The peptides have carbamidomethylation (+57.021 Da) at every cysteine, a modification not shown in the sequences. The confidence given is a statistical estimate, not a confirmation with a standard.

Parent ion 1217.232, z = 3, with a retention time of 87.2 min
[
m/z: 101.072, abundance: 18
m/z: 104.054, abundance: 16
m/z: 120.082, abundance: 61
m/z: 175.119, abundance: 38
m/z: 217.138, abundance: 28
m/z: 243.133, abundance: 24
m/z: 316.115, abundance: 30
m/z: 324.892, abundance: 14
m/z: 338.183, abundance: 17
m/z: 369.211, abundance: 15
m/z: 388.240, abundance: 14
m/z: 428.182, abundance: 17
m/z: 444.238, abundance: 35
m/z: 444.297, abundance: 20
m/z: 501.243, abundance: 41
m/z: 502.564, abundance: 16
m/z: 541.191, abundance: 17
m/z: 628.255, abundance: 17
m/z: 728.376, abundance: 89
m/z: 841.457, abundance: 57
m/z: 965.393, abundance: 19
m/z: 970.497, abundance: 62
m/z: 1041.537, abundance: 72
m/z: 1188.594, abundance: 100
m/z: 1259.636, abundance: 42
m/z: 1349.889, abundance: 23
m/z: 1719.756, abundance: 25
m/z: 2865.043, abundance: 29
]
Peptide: MLDEAEQEFQSVLEANPSNEEAFAELGGIYYR, 0.90
PTMs: none | Chemical formula: C160H237N39O57S | Monoisotopic mass: 3648.6566 Da | Backbone bonds with an ion: 9 of 31 | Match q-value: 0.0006 | Neutral mass: 3648.674 Da
Marked peaks: y1 (175.119), y2 (338.183), y3 (501.243), y6 (728.376), y7 (841.457), y8 (970.497), y9 (1041.537), y10 (1188.594), y11 (1259.636), a2 (217.138), internal LE (243.133), internal DEA (316.115), internal PSNEEA (628.255), immonium Q (101.072), immonium M (104.054), immonium F (120.082)

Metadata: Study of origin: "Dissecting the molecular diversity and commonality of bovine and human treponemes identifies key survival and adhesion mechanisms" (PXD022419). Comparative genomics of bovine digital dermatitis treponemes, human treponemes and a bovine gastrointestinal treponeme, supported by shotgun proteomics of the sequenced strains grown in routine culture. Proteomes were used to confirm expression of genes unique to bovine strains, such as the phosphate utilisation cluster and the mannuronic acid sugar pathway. Sample conditions: material: cell pellet. The sample was digested using trypsin. Instrument of acquisition: Q Exactive.